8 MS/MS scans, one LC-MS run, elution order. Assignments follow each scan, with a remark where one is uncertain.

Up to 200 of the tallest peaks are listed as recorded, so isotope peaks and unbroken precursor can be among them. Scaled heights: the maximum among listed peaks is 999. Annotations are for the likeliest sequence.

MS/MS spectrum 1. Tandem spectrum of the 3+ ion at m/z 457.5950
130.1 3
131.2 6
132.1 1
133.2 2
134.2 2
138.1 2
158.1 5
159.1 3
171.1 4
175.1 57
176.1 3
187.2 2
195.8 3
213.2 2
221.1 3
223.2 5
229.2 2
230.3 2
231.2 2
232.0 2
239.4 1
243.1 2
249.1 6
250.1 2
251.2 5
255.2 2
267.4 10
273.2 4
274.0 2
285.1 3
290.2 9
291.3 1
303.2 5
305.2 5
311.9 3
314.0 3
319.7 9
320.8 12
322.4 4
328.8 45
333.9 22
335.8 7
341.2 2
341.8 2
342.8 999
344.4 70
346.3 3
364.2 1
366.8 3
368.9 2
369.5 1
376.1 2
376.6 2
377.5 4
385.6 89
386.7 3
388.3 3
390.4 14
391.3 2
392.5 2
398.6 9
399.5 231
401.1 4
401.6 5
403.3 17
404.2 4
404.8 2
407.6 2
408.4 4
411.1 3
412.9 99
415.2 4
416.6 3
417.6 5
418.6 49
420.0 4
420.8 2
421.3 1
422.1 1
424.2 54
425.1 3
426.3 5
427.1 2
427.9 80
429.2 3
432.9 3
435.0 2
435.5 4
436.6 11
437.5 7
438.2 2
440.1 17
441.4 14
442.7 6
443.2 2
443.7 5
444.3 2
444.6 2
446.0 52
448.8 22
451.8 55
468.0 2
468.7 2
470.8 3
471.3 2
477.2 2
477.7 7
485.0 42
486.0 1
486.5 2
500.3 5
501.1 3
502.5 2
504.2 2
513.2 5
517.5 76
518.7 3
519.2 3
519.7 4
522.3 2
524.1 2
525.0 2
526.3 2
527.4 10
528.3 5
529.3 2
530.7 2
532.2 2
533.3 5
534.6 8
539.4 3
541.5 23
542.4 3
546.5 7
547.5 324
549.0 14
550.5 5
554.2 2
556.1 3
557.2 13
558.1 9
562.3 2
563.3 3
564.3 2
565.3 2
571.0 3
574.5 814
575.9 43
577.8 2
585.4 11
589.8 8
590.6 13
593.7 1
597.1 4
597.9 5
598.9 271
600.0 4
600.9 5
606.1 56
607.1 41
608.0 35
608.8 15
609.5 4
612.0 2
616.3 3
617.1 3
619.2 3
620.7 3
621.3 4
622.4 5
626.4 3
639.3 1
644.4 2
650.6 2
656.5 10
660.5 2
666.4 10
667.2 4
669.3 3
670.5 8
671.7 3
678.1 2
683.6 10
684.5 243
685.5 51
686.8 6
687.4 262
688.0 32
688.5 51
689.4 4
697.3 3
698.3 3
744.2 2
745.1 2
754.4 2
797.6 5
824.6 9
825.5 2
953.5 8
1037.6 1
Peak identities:
  175.1 y1
  342.8 b3^2
  344.4 y6^2
  399.5 b4^2
  412.9 y7^2
  418.6 b1
  427.9 b5^2
  451.8 precursor-H2O^3
  485.0 b6^2
  517.5 y4
  541.5 b7^2
  547.5 b2
  574.5 y5
  598.9 b8^2
  684.5 b3
  685.5 b3+i
  687.4 y6
Best hit: [TMTpro]-IEHIGNLDR
Estimated confidence: 99%
Other contenders: none found
Monoisotopic mass: 1369.7639 Da | Mass error: -0.5 ppm | Matched intensity: 75% | Cleavages seen: 8 of 8 | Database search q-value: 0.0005

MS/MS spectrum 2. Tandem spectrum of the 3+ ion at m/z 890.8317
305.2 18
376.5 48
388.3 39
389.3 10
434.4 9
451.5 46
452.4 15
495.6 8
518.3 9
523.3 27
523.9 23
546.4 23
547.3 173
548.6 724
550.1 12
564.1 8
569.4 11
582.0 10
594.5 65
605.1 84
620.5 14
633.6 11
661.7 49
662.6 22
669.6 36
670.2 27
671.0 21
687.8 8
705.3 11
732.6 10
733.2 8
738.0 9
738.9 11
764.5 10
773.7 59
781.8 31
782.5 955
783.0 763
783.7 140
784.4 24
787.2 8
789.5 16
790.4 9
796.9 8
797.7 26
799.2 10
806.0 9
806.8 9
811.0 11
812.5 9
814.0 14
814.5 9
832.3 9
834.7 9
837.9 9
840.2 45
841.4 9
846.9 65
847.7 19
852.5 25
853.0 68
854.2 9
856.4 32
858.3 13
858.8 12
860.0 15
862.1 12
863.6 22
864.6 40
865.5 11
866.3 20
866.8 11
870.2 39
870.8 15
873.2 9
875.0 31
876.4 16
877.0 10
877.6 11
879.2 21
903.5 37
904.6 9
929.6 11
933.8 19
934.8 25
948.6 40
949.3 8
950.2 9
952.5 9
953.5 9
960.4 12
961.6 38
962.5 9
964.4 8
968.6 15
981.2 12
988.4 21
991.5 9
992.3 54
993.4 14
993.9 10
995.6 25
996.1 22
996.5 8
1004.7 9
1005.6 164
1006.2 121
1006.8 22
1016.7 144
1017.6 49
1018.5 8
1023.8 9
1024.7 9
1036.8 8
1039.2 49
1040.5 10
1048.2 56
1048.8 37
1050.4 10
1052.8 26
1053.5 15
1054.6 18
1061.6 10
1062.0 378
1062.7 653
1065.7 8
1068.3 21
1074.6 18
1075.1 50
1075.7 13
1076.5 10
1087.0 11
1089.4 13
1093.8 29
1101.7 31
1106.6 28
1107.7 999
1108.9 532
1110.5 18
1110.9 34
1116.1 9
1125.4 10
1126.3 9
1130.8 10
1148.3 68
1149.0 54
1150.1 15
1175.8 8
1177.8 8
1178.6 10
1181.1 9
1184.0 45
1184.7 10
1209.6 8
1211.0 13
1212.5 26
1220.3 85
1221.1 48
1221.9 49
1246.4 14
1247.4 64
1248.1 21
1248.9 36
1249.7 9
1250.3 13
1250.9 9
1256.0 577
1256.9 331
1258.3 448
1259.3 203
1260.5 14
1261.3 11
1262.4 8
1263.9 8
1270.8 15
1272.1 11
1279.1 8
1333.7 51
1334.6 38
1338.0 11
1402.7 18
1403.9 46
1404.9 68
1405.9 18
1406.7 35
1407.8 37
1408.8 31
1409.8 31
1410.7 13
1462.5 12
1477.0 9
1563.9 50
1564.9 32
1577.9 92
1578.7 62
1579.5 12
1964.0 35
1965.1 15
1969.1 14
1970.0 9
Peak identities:
  376.5 b1
  451.5 y1
  452.4 y1+i
  547.3 y4^2
  548.6 y2
  594.5 b3
  605.1 y5^2
  661.7 y3
  662.6 y3+i
  782.5 y8^2
  840.2 y9^2
  1005.6 b13^2
  1039.2 y13^2
  1062.0 b14^2
  1093.8 y4
  1107.7 b8
  1108.9 b8+i
  1110.9 b15^2
  1148.3 y15^2
  1333.7 b10
  1334.6 b10+i
  1577.9 b12
  1578.7 b12+i
Best hit: [TMTpro]-AFASDIT[Dehydrated]DPEEDK[TMTpro]IPK[TMTpro]
Estimated confidence: 45%
Other contenders: [TMTpro]-AFASD[Dehydrated]ITDPEEDK[TMTpro]IPK[TMTpro] (prob. 35%)
Positional isomers that this scan does not fully resolve.

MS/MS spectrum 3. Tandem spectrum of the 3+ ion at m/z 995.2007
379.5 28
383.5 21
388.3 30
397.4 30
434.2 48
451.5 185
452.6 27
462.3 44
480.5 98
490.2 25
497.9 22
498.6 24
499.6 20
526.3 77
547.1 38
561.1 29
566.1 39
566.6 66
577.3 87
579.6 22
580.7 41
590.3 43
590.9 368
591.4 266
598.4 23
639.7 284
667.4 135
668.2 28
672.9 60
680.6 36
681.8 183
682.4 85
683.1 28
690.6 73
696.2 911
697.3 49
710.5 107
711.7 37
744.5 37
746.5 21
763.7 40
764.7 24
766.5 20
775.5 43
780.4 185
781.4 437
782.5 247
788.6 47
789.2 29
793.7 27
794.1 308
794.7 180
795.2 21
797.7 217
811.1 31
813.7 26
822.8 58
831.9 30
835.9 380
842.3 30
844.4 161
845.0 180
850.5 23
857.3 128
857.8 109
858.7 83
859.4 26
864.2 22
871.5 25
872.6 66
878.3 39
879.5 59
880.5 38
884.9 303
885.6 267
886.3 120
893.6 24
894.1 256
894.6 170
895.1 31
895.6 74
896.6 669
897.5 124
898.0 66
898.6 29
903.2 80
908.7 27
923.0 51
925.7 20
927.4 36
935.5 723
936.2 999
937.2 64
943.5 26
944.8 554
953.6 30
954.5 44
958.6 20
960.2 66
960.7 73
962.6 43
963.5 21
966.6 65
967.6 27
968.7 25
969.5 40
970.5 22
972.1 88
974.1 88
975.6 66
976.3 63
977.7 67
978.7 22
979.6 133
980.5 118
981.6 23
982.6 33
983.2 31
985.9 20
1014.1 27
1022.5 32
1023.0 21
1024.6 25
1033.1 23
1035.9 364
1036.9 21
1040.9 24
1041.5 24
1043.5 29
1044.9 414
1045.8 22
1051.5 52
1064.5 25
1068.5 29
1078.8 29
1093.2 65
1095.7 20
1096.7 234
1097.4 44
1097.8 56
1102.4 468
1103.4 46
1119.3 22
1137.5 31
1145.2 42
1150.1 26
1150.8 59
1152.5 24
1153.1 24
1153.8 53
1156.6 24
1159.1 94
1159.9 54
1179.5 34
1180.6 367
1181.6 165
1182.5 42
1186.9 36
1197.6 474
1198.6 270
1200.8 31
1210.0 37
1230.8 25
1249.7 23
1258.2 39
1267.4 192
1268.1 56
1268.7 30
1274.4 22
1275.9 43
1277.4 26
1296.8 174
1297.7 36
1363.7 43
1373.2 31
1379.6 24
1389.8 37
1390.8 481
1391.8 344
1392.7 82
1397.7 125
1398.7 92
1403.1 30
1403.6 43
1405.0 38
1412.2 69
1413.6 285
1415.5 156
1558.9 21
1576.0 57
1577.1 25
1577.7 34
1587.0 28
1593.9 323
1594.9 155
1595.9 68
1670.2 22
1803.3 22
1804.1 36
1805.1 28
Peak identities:
  451.5 y1
  452.6 y1+i
  590.9 b7^2
  667.4 y3
  668.2 y3+i
  682.4 a3
  696.2 b9^2
  710.5 b3
  711.7 b3+i
  781.4 y4
  782.5 y4+i
  794.1 b11^2
  797.7 y12^2
  844.4 b12^2
  884.9 b13-H2O^2
  896.6 y5
  897.5 y5+i
  935.5 b14-H2O^2
  944.8 b14^2
  979.6 y6-H2O
  1044.9 b16^2
  1051.5 b6
  1096.7 y7
  1102.4 b17^2
  1159.1 b18^2
  1180.6 b7
  1181.6 b7+i
  1197.6 y8
  1198.6 y8+i
  1267.4 b20^2
  1296.8 y9
  1297.7 y9+i
  1390.8 b9
  1391.8 b9+i
  1397.7 y10
  1398.7 y10+i
  1587.0 b11
  1593.9 y12
  1594.9 y12+i
  1804.1 y14
  1805.1 y14+i
Best hit: [TMTpro]-EIYFHGEPIPVTVTVTN[Deamidated]NTDK[TMTpro]
Estimated confidence: 65%
Other contenders: [TMTpro]-EIYFHGEPIPVTVTVTNN[Deamidated]TDK[TMTpro] (prob. 35%)
Positional isomers that this scan does not fully resolve.

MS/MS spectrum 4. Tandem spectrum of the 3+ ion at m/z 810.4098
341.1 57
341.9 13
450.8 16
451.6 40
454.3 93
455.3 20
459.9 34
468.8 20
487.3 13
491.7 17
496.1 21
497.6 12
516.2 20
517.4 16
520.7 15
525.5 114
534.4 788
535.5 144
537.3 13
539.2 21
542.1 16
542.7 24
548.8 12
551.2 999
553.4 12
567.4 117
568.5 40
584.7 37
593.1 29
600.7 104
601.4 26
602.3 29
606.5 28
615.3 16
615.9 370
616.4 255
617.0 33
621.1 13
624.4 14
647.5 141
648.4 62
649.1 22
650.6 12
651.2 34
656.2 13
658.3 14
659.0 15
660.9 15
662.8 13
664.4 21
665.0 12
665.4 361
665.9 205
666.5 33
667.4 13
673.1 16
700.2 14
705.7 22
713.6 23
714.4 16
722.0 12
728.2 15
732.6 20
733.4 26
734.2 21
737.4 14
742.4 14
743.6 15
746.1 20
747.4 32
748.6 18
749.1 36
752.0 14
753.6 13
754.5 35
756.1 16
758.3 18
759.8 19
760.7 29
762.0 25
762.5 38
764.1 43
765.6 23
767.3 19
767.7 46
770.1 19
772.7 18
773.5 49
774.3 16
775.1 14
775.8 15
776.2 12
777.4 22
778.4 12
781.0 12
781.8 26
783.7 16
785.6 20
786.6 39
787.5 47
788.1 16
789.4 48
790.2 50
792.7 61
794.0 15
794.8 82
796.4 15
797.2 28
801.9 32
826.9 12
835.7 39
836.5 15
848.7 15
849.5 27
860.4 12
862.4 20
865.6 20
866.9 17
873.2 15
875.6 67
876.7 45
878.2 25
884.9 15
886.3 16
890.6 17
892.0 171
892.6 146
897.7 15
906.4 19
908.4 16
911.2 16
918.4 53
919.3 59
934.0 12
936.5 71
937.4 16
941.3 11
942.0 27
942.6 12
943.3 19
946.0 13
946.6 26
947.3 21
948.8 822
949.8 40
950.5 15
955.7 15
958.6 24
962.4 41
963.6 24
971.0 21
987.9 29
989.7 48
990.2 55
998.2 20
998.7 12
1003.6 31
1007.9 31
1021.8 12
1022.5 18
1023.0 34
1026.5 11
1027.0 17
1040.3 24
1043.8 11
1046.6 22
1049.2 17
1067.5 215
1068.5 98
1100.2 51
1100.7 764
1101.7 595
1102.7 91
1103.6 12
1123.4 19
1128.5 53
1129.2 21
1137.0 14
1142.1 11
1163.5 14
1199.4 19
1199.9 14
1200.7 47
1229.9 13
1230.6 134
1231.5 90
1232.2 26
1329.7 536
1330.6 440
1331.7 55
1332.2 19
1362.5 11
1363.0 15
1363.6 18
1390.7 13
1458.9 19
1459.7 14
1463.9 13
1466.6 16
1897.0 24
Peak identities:
  534.4 y4
  535.5 y4+i
  551.2 y9^2
  600.7 y10^2
  606.5 b2
  615.9 b8^2
  647.5 y5
  648.4 y5+i
  665.4 b9^2
  747.4 y12^2
  849.5 b5
  875.6 y7
  876.7 y7+i
  892.0 b13^2
  936.5 b6
  937.4 b6+i
  948.8 b14^2
  1003.6 y8
  1046.6 b16^2
  1067.5 b7
  1068.5 b7+i
  1100.7 y9
  1101.7 y9+i
  1230.6 b8
  1231.5 b8+i
  1329.7 b9
  1330.6 b9+i
Best hit: [TMTpro]-WN[Deamidated]GEGSMYVPQDLLPVYR
Estimated confidence: 95%
Other contenders: none found
Monoisotopic mass: 2428.2058 Da | Mass error: +0.7 ppm | Matched intensity: 60% | Cleavages seen: 11 of 17 | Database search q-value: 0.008

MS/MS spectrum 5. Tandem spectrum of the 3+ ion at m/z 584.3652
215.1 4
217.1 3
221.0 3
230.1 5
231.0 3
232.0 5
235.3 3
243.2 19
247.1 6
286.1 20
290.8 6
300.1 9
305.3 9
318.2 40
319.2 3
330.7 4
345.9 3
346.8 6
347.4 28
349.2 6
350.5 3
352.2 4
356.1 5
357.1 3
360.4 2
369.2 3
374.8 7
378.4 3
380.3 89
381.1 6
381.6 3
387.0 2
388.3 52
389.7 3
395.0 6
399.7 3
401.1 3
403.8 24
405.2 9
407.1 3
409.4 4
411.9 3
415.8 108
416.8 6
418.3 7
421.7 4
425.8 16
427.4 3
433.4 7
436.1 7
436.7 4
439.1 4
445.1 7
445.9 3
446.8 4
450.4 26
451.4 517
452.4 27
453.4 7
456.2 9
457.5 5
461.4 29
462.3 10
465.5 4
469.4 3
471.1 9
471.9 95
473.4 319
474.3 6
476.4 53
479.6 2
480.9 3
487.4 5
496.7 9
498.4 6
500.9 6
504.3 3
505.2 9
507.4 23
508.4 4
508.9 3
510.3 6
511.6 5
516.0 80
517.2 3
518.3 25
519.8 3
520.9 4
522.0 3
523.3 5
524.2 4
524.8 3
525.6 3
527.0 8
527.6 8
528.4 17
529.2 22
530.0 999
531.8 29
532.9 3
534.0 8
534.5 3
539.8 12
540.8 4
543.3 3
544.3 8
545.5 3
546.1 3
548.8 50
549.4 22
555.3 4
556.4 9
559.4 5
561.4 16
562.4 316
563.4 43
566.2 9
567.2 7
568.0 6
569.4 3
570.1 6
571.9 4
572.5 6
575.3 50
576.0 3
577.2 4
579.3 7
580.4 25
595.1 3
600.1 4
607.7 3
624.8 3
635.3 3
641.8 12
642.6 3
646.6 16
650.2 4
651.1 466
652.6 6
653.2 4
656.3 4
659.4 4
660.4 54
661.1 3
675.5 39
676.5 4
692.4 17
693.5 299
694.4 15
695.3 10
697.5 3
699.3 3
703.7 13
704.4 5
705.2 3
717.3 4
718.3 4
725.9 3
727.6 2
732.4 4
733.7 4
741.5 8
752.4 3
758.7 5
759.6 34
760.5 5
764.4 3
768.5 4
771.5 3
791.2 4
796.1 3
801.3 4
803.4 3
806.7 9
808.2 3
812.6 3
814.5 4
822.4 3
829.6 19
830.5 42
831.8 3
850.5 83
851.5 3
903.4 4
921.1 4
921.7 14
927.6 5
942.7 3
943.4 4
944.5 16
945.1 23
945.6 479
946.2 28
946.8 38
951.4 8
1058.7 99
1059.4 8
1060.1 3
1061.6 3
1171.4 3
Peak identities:
  347.4 y3^2
  380.3 b4^2
  403.8 y4^2
  415.8 b5^2
  451.4 y1
  461.4 y5^2
  473.4 b6^2
  530.0 b7^2
  562.4 y2-H2O
  580.4 y2
  651.1 b9^2
  660.4 b3
  675.5 y3-H2O
  676.5 y3-H2O+i
  693.5 y3
  694.4 y3+i
  759.6 b4
  760.5 b4+i
  830.5 b5
  945.6 b6
  1058.7 b7
Best hit: [TMTpro]-LLEVADILEK[TMTpro]
Estimated confidence: 99%
Other contenders: none found
Monoisotopic mass: 1750.0737 Da | Mass error: +0.0 ppm | Matched intensity: 70% | Cleavages seen: 7 of 9 | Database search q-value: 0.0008

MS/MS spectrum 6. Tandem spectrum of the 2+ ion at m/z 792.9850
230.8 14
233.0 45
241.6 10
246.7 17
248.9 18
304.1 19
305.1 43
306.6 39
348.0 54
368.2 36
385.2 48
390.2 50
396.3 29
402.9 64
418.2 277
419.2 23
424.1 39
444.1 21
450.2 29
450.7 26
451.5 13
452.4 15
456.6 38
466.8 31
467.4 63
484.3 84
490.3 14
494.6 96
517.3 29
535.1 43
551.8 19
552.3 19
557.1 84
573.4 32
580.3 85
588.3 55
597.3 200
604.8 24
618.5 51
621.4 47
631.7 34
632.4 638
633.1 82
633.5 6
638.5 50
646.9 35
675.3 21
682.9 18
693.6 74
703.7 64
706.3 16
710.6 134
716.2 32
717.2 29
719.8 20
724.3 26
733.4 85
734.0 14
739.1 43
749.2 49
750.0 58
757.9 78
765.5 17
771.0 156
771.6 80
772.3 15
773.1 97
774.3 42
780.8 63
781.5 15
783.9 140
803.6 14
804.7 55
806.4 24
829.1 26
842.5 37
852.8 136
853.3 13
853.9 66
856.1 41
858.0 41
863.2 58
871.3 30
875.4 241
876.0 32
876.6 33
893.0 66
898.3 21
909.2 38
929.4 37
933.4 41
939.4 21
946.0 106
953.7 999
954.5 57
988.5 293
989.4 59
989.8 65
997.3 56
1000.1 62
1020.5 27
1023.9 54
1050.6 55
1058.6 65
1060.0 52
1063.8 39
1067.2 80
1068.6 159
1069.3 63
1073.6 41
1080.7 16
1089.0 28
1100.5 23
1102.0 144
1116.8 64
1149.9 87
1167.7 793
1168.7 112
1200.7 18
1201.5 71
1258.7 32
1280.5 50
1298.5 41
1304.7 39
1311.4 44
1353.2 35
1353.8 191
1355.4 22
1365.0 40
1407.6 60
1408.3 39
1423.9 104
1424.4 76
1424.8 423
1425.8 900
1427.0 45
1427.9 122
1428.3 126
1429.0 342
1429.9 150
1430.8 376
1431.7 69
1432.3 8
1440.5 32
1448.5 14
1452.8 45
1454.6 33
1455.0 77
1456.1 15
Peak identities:
  385.2 y3
  390.2 a1
  418.2 b1
  419.2 b1+i
  484.3 y4
  517.3 b2
  580.3 y5-NH3
  597.3 y5
  632.4 b3
  710.6 y6
  733.4 b4
  783.9 precursor-H2O^2
  852.8 y8
  875.4 b6
  953.7 y9
  954.5 y9+i
  988.5 b7
  989.4 b7+i
  1050.6 y10-H2O
  1068.6 y10
  1167.7 y11
  1168.7 y11+i
Best hit: [TMTpro]-LVDTAALIVD[Dehydrated]LR
Estimated confidence: 75%
Other contenders: none found

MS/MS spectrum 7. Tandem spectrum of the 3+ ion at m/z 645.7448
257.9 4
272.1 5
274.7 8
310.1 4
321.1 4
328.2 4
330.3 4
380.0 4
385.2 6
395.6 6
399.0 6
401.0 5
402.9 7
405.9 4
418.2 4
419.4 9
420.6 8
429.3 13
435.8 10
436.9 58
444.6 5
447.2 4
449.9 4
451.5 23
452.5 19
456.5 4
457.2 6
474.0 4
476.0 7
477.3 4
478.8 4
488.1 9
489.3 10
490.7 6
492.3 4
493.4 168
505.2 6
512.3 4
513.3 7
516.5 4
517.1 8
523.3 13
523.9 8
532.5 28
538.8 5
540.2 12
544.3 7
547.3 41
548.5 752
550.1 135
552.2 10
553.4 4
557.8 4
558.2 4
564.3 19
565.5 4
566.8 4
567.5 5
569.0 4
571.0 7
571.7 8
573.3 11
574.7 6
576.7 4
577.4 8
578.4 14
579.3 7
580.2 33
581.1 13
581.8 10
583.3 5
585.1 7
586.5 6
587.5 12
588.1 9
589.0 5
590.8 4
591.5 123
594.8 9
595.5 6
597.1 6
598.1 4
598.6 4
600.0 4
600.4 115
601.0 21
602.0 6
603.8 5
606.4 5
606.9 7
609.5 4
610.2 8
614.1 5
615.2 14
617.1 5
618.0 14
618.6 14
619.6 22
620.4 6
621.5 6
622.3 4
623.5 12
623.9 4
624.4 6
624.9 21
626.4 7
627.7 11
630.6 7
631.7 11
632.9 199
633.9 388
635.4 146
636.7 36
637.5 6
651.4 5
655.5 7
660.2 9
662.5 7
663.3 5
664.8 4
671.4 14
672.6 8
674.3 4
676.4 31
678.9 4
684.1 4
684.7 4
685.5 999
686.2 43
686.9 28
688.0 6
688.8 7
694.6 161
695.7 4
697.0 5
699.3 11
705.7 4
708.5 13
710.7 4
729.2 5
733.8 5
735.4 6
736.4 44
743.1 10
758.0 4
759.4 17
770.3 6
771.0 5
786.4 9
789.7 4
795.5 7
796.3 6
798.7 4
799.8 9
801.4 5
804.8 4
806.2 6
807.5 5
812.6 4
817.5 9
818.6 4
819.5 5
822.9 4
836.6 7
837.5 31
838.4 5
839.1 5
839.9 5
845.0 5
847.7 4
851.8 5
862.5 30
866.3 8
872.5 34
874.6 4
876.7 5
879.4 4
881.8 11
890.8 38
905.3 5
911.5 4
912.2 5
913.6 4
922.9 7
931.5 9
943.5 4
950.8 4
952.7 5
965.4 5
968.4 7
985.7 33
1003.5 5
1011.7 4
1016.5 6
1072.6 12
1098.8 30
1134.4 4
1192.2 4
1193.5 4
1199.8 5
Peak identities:
  436.9 b5^2
  451.5 y1
  493.4 b6^2
  532.5 y7^2
  548.5 y2
  550.1 b7^2
  591.5 b8-H2O^2
  600.4 b8^2
  635.4 y3
  736.4 y4
  837.5 y5
  838.4 y5+i
  872.5 b5
  985.7 b6
  1098.8 b7
Best hit: [TMTpro]-MIPLILLTTSPK[TMTpro]
Estimated confidence: 99%
Other contenders: none found
Monoisotopic mass: 1934.2135 Da | Mass error: -0.5 ppm | Matched intensity: 35% | Cleavages seen: 7 of 11 | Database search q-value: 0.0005

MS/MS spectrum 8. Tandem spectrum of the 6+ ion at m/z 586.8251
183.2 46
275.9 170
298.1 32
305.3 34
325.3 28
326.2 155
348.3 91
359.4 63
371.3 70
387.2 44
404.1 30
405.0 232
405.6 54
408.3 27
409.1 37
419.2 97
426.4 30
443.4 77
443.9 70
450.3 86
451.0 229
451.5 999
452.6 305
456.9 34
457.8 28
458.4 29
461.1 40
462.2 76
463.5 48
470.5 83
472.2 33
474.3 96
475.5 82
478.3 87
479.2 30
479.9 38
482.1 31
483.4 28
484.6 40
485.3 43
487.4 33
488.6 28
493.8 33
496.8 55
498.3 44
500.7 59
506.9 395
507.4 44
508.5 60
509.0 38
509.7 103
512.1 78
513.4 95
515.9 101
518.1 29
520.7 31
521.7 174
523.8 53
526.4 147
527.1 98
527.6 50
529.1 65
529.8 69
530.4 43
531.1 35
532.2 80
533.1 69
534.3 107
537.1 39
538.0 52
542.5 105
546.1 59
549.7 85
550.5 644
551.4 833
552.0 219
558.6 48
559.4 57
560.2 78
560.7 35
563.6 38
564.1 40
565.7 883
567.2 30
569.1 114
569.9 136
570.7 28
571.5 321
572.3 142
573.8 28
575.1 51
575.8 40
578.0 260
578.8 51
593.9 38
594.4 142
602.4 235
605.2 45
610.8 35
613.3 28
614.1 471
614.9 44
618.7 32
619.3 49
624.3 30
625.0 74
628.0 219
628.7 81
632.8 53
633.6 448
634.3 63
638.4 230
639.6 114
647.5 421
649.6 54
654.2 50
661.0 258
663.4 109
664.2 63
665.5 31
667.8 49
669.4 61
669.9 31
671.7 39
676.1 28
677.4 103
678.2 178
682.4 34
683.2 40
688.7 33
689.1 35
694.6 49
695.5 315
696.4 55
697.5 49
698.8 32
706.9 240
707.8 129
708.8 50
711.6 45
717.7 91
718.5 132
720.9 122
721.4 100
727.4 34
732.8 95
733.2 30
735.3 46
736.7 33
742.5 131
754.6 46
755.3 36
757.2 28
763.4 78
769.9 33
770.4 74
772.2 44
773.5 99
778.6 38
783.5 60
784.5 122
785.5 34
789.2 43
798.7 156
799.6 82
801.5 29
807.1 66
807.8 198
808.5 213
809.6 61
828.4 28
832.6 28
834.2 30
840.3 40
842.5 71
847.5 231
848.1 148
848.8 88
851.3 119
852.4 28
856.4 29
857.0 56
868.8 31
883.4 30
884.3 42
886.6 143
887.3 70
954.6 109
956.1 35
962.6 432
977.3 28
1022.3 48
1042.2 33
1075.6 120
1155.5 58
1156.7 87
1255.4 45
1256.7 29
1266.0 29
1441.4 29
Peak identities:
  275.9 y2^2
  451.5 y1
  452.6 y1+i
  475.5 b2
  550.5 y2
  633.6 b9^2
  638.4 b3
  649.6 y3
  661.0 y10^2
  677.4 b4-H2O
  695.5 b4
  696.4 b4+i
  717.7 y11^2
  808.5 b5
  809.6 b5+i
  847.5 b13-H2O^2
Best hit: [TMTpro]-GLYGINEDVFLSVPC[Carbamidomethyl]ILGQNGISDVVK[TMTpro] isolated at M+1
Estimated confidence: 90%
Other contenders: none found
Monoisotopic mass: 3513.9038 Da | Matched intensity: 21% | Cleavages seen: 10 of 26 | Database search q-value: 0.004

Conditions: This sample is of Mus musculus origin. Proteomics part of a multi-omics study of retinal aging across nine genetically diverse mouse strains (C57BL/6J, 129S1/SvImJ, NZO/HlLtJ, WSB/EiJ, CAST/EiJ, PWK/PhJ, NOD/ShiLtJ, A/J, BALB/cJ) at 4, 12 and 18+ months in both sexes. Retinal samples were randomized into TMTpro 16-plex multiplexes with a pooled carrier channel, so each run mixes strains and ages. Conditions of this sample: material: retina; mixed conditions: nine mouse strains at 4, 12 and 18 months, both sexes, plus pooled carrier channel. The protein sample was treated with trypsin for digestion. The spectra come from Orbitrap Eclipse, and fragmentation was by CID. Fragment m/z values are accurate only to about 0.5.